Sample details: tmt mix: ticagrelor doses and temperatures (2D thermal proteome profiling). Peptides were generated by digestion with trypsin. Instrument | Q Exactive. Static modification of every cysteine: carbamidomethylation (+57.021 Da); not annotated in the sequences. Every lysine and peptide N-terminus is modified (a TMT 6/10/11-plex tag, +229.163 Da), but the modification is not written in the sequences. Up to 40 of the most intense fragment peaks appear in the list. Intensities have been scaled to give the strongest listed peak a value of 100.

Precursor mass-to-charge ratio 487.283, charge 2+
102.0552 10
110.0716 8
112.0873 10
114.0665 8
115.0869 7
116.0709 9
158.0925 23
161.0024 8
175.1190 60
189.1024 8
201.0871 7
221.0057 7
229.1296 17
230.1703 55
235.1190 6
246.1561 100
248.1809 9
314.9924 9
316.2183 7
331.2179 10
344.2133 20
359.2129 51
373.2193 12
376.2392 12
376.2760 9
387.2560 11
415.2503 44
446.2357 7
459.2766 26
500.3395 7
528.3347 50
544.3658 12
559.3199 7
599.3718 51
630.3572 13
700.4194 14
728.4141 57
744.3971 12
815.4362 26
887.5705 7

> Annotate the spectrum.
175.1190 -> y1+ +R | 246.1561 -> y2+ +A | 446.2357 -> y4+ +AE | 559.3199 -> y5+ +I | 630.3572 -> y6+ +A | 344.2133 -> b1+ +N | 415.2503 -> b2+ +A | 528.3347 -> b3+ +I | 599.3718 -> b4+ +A | 728.4141 -> b5+ +E | 158.0925 -> y1-NH3+ | 229.1296 -> y2-NH3+ | 316.2183 -> a1+ | 387.2560 -> a2+ | 500.3395 -> a3+ | 700.4194 -> a5+ | 201.0871 -> internal AE | 102.0552 -> imm E | 112.0873 -> imm R-NH3 | 230.1703 -> tag ion

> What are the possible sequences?
NAIAEAR [very high, 99%]